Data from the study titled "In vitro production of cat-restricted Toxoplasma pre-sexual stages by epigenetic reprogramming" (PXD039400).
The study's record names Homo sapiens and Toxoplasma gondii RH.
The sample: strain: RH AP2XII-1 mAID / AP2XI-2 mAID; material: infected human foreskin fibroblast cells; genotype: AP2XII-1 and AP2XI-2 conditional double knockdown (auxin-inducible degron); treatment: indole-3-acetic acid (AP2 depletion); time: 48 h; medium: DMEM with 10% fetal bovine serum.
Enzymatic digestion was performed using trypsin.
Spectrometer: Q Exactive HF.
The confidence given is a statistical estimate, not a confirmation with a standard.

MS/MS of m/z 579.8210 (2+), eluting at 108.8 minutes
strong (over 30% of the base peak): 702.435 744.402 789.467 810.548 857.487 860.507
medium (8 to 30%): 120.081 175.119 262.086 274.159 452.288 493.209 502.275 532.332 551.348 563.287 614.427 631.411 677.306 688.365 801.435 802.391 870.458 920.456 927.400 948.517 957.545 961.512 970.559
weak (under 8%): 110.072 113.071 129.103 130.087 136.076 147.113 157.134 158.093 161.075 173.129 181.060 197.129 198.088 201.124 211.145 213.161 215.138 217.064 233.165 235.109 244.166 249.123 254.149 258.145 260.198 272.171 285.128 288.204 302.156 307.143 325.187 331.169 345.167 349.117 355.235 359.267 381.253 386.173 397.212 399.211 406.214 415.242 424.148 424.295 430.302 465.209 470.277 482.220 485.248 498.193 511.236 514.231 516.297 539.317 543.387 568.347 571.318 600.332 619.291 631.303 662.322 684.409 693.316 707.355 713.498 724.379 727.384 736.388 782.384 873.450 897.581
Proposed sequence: SGGPASAVMLIR
Match confidence: confident
Modified residues: none
Elemental formula: C49H87N15O15S
Calculated monoisotopic mass: 1157.6227 Da
Precursor mass error: +4.1 ppm
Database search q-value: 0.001
Organism: Toxoplasma gondii
Residues whose order the peaks leave open: S1-P4, A7-V8, M9-L10
Assignments: 789.47: y7, 860.51: y8, 702.44: y6, 532.33: y4, 175.12: y1, 302.16: int. AVM, 258.15: int. SAV, 470.28: y9-18^2+, 288.20: y2, 158.09: y1-17, 415.24: int. AVML